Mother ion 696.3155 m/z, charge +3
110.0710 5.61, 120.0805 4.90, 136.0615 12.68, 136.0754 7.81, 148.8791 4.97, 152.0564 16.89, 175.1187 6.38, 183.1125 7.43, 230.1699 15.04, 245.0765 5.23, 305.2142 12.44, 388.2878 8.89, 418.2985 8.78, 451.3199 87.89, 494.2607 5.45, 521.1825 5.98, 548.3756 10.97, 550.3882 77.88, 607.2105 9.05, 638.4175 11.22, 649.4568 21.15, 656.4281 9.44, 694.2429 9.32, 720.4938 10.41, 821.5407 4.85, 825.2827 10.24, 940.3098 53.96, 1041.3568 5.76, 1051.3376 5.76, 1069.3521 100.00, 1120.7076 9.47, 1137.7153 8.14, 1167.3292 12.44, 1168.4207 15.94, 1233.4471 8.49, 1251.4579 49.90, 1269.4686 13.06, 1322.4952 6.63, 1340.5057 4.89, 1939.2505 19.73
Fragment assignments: 110.0710 (immonium H), 245.0765 (b2), 305.2142 (intact tag), 451.3199 (y1), 550.3882 (y2), 607.2105 (b5-H2O), 649.4568 (y3), 694.2429 (b6-H3PO4), 720.4938 (y4), 821.5407 (y5), 825.2827 (b7-H3PO4), 940.3098 (b8-H3PO4), 1069.3521 (b9-H3PO4), 1167.3292 (b9), 1168.4207 (b10-H3PO4), 1269.4686 (b11-H3PO4), 1340.5057 (b12-H3PO4)
Top candidate: [Acetyl]-SDQDHS[Phospho]MDEVTAVVK[TMTpro] (75%); [Acetyl]-S[Phospho]DQDHSMDEVTAVVK[TMTpro] (25%)
Same sequence; the site is what is uncertain.
Organism: Mus musculus | Measured neutral mass: 2085.925 Da

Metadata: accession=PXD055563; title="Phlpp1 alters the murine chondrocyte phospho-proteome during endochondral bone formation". Sample from Mus musculus. Conditions of this sample: material: chondrocytes; extract: phosphopeptide enriched (Fe-NTA); fraction: 06. The peptides come from proteins digested with trypsin. MS/MS acquired on Orbitrap Fusion Lumos.